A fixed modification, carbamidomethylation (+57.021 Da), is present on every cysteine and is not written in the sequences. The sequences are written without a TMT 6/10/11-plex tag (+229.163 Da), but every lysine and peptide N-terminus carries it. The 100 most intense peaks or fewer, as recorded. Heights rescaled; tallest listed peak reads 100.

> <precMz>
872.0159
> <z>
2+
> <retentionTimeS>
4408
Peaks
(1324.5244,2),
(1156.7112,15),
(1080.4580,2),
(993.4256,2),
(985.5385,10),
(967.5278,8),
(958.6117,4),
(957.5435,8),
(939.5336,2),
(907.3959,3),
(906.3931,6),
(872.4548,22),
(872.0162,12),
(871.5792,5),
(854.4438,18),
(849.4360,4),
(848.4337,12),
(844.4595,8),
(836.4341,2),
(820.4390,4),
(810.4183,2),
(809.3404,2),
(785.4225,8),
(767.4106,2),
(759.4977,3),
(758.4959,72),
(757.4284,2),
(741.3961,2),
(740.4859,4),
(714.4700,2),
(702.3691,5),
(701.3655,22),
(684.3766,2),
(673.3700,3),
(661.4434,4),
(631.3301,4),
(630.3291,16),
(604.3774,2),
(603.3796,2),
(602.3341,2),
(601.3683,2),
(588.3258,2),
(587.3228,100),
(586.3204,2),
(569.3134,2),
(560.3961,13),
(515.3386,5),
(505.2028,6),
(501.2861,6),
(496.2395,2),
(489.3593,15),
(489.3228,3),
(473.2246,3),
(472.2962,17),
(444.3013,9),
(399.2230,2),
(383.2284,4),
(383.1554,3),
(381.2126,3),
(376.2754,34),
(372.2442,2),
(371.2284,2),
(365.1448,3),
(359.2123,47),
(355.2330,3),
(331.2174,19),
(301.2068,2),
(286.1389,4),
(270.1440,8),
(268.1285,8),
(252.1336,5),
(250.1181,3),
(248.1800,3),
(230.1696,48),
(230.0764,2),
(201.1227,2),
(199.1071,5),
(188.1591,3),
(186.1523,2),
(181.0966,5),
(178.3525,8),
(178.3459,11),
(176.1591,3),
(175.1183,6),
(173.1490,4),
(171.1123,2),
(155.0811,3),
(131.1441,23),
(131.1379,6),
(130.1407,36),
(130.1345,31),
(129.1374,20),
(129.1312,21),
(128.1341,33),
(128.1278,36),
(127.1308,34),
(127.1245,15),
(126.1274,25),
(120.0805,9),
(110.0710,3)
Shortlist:
1. EIDPTSIPTAIK (secure, 99%)
PTMs: only the fixed ones
Formula: C73[13C]8H137N15[15N]2O24
Theoretical neutral mass: 1742.0231 Da
Error: -3.4 ppm
Share of listed intensity explained: 76%
Source protein: Serine/Arginine-related protein 53 (RSRC1, Q96IZ7)
Position in protein: 282-293
Species: Homo sapiens
Stretches of unproven order: S6-I7
Fragment assignments: [(126.1274, "tag reporter"), (127.1245, "tag reporter"), (127.1308, "tag reporter"), (128.1278, "tag reporter"), (128.1341, "tag reporter"), (129.1312, "tag reporter"), (129.1374, "tag reporter"), (130.1345, "tag reporter"), (130.1407, "tag reporter"), (131.1379, "tag reporter"), (131.1441, "tag reporter"), (171.1123, "internal PT-28"), (181.0966, "internal PT-18"), (199.1071, "internal PT"), (201.1227, "internal SI"), (230.1696, "cleaved tag"), (252.1336, "internal PTA-18"), (268.1285, "internal PTS-18"), (270.1440, "internal PTA"), (286.1389, "internal PTS"), (331.2174, "a1"), (359.2123, "b1"), (376.2754, "y1"), (383.2284, "internal IPTA"), (399.2230, "internal PTSI"), (444.3013, "a2"), (472.2962, "b2"), (489.3593, "y2"), (560.3961, "y3"), (569.3134, "b3-18"), (587.3228, "b3"), (588.3258, "b3 iso1"), (661.4434, "y4"), (684.3766, "b4"), (740.4859, "y5-18"), (757.4284, "a5"), (758.4959, "y5"), (759.4977, "y5 iso1"), (767.4106, "b5-18"), (785.4225, "b5"), (854.4438, "b6-18"), (872.0162, "p^2+"), (957.5435, "a7"), (958.6117, "y7"), (967.5278, "b7-18"), (985.5385, "b7"), (1156.7112, "y9")]

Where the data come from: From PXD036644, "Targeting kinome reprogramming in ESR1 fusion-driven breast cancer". Species listed for the study: Homo sapiens and Mus musculus. Conditions of this sample: material: patient-derived xenograft tumor; clinical group: ER-positive breast cancer; fraction: 04. Enzymatic digestion was performed using trypsin. The peptide ions were fragmented by HCD; the mass spectrometer was LTQ Orbitrap.